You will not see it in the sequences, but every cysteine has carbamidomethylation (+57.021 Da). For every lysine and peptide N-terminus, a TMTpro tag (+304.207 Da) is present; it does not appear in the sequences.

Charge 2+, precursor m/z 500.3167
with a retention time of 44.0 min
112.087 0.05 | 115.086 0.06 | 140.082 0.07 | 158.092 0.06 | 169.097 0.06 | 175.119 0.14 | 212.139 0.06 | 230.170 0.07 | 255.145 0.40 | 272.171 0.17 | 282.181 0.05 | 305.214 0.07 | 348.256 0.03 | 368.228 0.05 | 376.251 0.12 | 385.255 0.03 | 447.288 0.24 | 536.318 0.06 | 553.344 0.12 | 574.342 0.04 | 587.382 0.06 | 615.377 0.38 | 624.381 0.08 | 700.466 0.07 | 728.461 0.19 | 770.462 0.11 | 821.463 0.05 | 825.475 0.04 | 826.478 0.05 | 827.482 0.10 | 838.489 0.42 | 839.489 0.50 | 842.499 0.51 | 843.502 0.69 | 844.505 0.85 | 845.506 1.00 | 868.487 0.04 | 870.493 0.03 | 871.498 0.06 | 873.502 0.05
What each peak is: y1 = 175.119 | y2 = 272.171 | y3 = 385.255 | y5 = 553.344 | y6 = 624.381 | b1 = 376.251 | b2 = 447.288 | b4 = 615.377 | b5 = 728.461 | y1-NH3 = 158.092 | y2-NH3 = 255.145 | y3-NH3 = 368.228 | y5-NH3 = 536.318 | a1 = 348.256 | a4 = 587.382 | a5 = 700.466 | int PAL = 282.181 | imm(R-NH3) = 112.087 | tag ion = 305.214
Rank 1: AAPALPR [high, 99%]
Chemical formula: C39[13C]7H79N11[15N]2O11
Calculated mass: 998.6198 Da
Cleavages seen: 5 of 6
Precursor neutral mass: 998.619 Da

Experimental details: In terms of species, the sample is from Homo sapiens. Proteins were subjected to digestion with trypsin. Instrument: Orbitrap Exploris 480; fragmentation: HCD.